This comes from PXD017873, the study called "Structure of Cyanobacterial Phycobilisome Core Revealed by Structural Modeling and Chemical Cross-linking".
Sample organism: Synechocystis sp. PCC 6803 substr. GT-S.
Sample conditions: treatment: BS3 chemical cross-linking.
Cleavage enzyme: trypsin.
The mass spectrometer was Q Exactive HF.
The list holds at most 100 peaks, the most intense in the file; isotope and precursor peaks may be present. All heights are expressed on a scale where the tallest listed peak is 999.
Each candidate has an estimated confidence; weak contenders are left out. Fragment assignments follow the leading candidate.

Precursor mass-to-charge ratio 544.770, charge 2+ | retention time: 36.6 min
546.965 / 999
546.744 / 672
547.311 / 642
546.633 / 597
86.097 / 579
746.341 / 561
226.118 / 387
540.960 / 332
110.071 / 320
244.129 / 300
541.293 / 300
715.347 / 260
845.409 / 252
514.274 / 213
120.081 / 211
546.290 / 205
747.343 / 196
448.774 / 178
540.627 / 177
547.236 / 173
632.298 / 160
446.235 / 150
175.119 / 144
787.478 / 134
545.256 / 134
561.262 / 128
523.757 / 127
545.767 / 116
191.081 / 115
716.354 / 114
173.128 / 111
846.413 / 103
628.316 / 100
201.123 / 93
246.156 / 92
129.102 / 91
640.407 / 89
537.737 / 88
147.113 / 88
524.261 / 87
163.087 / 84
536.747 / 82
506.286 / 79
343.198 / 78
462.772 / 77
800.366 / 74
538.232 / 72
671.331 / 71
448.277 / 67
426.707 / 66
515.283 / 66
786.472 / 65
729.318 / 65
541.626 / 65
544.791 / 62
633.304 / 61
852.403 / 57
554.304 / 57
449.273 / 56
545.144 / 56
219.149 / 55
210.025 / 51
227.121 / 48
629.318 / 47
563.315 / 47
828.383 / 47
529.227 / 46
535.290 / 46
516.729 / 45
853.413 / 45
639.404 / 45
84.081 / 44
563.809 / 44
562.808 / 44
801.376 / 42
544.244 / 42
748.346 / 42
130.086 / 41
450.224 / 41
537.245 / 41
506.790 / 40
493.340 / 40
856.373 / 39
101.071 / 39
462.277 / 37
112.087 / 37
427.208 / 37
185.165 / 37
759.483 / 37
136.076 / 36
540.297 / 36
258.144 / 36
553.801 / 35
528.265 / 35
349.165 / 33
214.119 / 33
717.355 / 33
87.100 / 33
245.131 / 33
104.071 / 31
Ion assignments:
- y1 +R, 175.119
- y2 +A, 246.156
- y4 +AE, 446.235
- y5 +D, 561.262
- y6 +A, 632.298
- y7 +N, 746.341
- y8 +V, 845.409
- b2 +[+43.0058]-SI, 244.129
- b3 +V, 343.198
- y7-17, 729.318
- y8-17, 828.383
- b2-18, 226.118
- imm. L/I, 86.097
- imm. R-17, 112.087
- imm. L/I isotope, 87.100
- b2-18 isotope, 227.121
- b2 isotope, 245.131
- y6 isotope, 633.304
- y7 isotope, 747.343
- y7 2nd isotope, 748.346
- y8 isotope, 846.413
Peptide: [+43.0058]-SIVNADAEAR, 90%
Cleavages seen: 7 of 9 | Protein: Allophycocyanin alpha chain (apcA, Q01951) | Taxon: Synechocystis sp. | Precursor neutral mass: 1087.525 Da